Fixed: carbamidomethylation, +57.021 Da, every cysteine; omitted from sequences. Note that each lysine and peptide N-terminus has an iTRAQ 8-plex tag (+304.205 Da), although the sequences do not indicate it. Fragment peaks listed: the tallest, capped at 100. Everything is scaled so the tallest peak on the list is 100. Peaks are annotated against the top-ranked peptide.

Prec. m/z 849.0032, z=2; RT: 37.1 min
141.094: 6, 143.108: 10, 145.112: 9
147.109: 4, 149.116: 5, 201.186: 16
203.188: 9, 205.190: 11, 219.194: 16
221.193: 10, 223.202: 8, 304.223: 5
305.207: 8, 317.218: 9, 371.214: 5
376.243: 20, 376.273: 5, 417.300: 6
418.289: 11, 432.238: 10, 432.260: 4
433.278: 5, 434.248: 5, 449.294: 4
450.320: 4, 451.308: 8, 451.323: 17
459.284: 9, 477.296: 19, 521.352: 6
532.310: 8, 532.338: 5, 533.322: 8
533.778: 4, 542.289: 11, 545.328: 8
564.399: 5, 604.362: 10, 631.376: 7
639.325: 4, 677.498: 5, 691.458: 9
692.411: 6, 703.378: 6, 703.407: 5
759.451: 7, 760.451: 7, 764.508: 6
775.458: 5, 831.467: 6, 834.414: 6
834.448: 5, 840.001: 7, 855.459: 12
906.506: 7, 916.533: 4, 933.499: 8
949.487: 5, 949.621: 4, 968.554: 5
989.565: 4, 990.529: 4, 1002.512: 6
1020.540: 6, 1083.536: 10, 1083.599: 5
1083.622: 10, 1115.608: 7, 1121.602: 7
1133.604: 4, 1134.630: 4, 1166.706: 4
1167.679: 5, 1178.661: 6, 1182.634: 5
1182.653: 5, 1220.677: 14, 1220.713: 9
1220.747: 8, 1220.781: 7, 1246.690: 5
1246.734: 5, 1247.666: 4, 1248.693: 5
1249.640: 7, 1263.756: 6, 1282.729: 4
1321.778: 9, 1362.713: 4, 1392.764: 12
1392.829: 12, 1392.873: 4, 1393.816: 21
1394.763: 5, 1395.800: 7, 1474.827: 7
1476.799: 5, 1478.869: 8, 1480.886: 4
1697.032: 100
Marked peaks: 376.243 = b1 | 449.294 = a2 | 451.323 = y1 | 459.284 = b2-H2O | 477.296 = b2 | 564.399 = y2 | 677.498 = y3 | 764.508 = y4 | 834.448 = b5 | 840.001 = prec-H2O²⁺ | 933.499 = b6 | 1002.512 = b7-H2O | 1020.540 = b7 | 1115.608 = b8-H2O | 1133.604 = b8 | 1220.713 = y8 | 1246.690 = b9 | 1321.778 = y9
Proposed peptide: ATPEMVSLLK [secure]
PTMs: only the fixed ones
Theoretical neutral mass: 1696.0055 Da
Explained intensity: 18%
Cleavages seen: 7 of 9
Taxon: Felis catus
Order not shown by the fragments: P3-M5

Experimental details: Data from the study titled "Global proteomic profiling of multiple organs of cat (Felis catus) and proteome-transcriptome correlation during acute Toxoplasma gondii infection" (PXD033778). The specimen is from Felis catus. The sample: time: 7 days post-infection. Digested with trypsin. MS instrument: TripleTOF 5600.